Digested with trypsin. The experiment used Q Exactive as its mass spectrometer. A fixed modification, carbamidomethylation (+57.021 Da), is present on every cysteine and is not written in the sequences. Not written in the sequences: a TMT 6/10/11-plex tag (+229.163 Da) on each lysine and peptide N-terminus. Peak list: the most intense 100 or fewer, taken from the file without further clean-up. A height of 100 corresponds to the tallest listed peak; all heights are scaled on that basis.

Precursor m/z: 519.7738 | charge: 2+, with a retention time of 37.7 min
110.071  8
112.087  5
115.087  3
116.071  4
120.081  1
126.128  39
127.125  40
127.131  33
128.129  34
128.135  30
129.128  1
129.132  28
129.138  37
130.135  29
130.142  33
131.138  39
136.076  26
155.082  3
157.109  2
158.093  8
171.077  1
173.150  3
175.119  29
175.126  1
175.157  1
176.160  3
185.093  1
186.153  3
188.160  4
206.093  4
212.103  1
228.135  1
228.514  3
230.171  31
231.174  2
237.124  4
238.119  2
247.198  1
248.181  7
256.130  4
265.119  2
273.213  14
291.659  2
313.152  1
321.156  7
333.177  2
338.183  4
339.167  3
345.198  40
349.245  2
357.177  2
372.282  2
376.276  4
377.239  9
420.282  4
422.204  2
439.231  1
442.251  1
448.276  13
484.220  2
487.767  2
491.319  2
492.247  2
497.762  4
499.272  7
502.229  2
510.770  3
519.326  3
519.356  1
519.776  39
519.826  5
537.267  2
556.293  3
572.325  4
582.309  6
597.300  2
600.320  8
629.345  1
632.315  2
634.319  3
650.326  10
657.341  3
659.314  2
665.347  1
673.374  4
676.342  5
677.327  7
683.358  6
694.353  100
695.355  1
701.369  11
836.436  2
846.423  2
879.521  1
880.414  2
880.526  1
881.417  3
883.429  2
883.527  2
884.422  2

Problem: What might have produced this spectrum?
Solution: DPGTTYR, secure

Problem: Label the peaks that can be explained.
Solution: 175.119 y_1 +R; 338.183 y_2 +Y; 439.231 y_3 +T; 597.300 y_5 +GT; 694.353 y_6 +P; 345.198 b_1 +D; 442.251 b_2 +P; 499.272 b_3 +G; 600.320 b_4 +T; 701.369 b_5 +T; 157.109 y_1-18; 158.093 y_1-17; 321.156 y_2-17; 422.204 y_3-17; 676.342 y_6-18; 677.327 y_6-17; 339.167 y_6-17^2; 582.309 b_4-18; 683.358 b_5-18; 846.423 b_6-18; 572.325 a_4; 673.374 a_5; 510.770 p-18^2; 519.776 p^2; 155.082 int PG; 237.124 int TY-28; 238.119 int PGT-18; 256.130 int PGT; 265.119 int TY; 357.177 int PGTT; 112.087 imm(R-17); 136.076 imm(Y); 230.171 tag ion; 126.128 reporter ion; 127.125 reporter ion; 127.131 reporter ion; 128.129 reporter ion; 128.135 reporter ion; 129.128 reporter ion; 129.132 reporter ion; 129.138 reporter ion; 130.135 reporter ion; 130.142 reporter ion; 131.138 reporter ion; 231.174 tag ion M+1; 695.355 y_6 M+1